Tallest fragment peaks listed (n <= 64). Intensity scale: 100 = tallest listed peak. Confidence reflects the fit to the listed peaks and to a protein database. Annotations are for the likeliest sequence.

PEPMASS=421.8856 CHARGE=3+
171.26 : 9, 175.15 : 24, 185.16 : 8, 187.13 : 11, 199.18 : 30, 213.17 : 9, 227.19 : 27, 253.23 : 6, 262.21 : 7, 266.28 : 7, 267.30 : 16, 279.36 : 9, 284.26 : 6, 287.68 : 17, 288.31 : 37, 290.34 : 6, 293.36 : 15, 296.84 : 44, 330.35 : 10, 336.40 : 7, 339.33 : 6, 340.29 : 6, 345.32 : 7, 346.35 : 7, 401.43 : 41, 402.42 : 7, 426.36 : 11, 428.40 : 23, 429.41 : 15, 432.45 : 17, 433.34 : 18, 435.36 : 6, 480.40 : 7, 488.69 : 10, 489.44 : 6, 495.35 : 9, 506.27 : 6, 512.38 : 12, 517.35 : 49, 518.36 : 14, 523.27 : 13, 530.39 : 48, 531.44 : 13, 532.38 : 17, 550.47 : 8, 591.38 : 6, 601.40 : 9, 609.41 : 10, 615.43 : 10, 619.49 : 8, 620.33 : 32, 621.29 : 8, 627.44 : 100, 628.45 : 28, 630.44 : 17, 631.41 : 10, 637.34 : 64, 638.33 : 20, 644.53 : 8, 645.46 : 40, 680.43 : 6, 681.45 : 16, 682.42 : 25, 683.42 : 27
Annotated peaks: 175.15 = y1 | 288.31 = y2 | 401.43 = y3 | 530.39 = y4 | 627.44 = y5 | 339.33 = b3 | 523.27 = b5 | 262.21 = b5^2 | 637.34 = b6 | 432.45 = b8^2 | 488.69 = b9^2 | 512.38 = y4-18 | 185.16 = b2-17 | 506.27 = b5-17 | 253.23 = b5-18^2 | 402.42 = y3 M+1 | 531.44 = y4 M+1 | 628.45 = y5 M+1 | 638.33 = b6 M+1
Candidate: SNHSPNPEIIR (0.99)
Mods: none
Error: -1.4 ppm
Intensity explained: 42%
Bond coverage: 7 of 10
Source protein: Ubiquinone/menaquinone biosynthesis C-methyltransferase UbiE (ubiE, Q6MHQ3)

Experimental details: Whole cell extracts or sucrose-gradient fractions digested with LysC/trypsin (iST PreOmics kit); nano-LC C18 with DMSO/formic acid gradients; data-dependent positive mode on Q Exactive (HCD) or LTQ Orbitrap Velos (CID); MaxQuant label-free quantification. Proteins were proteolysed with trypsin. MS/MS fragmentation: CID. MS2 resolution: low (0.5 m/z tolerance).